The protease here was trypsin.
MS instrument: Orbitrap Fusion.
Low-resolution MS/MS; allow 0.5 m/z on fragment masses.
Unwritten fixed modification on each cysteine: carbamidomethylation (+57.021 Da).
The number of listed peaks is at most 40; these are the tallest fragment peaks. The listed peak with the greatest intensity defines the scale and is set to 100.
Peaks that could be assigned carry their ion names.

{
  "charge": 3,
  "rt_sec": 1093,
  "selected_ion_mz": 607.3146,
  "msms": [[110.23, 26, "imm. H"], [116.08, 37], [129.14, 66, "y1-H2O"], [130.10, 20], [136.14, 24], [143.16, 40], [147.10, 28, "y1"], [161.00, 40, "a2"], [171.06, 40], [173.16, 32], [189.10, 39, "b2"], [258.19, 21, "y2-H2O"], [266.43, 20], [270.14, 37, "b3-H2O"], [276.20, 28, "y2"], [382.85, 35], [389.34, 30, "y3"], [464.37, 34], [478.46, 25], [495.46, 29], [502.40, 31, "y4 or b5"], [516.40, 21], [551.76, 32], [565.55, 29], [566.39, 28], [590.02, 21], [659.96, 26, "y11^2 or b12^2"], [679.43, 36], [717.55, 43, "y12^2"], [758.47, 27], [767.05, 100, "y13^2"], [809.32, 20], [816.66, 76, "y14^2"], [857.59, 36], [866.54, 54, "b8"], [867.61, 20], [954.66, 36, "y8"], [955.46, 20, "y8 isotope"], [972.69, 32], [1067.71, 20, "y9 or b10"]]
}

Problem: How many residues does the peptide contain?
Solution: A total of 16 residues.

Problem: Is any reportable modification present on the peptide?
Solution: No, none.

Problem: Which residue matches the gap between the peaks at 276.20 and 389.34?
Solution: The step is 113.14; leucine or isoleucine (L/I) has residue mass 113.08 and matches it.

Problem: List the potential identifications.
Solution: STVVDNHLSNNHIIEK
P(correct): 99%

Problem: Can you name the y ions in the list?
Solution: y1, y2, y3, y8, y12, y13 and y14.